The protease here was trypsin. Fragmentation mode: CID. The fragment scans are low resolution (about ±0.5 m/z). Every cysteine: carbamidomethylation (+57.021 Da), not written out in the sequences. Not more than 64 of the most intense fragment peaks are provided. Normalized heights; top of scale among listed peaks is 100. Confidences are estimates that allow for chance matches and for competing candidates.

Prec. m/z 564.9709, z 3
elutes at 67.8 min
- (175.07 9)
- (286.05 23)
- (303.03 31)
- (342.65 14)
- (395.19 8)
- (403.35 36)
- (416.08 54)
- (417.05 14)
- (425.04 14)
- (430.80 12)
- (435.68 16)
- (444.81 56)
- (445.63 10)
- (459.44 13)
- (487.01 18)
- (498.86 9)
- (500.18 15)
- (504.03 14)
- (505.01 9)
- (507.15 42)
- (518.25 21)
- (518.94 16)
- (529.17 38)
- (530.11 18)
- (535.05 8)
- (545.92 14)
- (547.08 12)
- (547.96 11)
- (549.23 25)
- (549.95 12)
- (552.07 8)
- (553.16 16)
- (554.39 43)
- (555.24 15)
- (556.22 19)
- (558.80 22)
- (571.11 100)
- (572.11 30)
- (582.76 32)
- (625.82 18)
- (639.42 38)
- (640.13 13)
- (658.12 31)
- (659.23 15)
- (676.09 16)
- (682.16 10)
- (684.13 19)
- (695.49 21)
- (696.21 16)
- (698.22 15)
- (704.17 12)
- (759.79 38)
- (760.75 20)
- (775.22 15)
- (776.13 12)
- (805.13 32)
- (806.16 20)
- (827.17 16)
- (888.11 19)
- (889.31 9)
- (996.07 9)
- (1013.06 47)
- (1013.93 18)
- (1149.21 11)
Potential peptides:
* VKDPDGYLFEILQR: 99%
Modified residues: none; Elemental formula: C78H121N19O23; Calculated mass: 1691.8883 Da; Bonds covered: 8 of 13; Precursor neutral mass: 1691.891 Da; Termini: one end was not made by the enzyme
Assignments:
y1	175.07
y2-NH3	286.05
y2	303.03
y6^2	403.35
y3	416.08
y3 13C	417.05
b8-H2O^2	435.68
b8^2	444.81
y7^2	459.44
b9^2	518.25
y4	529.17
y4 13C	530.11
precursor-H2O^3	558.80
b10^2	582.76
b11^2	639.42
y5-H2O	640.13
y5	658.12
y5 13C	659.23
y11^2	676.09
b12^2	696.21
b13^2	759.79
b7	775.22
y6	805.13
y6 13C	806.16
b8	888.11